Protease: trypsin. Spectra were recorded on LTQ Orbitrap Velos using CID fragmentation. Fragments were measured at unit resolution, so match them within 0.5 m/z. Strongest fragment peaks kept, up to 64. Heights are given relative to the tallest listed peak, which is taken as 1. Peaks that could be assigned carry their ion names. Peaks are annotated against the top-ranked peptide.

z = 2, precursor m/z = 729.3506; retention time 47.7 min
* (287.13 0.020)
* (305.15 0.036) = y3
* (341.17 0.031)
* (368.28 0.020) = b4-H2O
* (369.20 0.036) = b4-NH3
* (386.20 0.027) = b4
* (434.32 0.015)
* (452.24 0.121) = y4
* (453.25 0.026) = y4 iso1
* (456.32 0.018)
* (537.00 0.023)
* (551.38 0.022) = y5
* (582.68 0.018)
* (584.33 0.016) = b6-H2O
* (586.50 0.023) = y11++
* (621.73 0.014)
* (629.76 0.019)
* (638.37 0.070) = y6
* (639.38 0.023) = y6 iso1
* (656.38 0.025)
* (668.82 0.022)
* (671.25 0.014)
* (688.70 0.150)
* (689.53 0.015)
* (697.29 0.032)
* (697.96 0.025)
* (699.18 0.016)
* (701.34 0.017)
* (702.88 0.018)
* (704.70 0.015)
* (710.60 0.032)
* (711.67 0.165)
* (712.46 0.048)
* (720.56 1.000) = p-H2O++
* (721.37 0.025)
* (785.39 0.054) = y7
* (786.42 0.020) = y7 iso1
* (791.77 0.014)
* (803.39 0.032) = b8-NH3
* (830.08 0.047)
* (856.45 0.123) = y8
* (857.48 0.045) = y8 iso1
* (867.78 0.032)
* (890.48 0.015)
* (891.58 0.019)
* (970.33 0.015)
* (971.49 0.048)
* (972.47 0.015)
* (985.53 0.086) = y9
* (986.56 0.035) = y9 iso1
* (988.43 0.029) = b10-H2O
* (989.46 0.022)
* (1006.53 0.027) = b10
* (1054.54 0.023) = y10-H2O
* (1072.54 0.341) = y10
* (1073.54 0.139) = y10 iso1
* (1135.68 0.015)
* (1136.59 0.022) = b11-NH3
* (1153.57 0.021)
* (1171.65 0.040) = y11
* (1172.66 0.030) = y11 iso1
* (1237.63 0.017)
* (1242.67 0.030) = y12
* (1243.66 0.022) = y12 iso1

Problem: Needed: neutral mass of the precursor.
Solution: Using (m/z − 1.00728) × 2, the mass is 1456.687 Da.

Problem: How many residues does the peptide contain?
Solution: A total of 14 residues.

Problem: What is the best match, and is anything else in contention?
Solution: QSAVSEAM[+15.9949]SVFTGK
Certainty: 0.99

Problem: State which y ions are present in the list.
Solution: y3, y4, y5, y6, y7, y8, y9, y10, y11 and y12.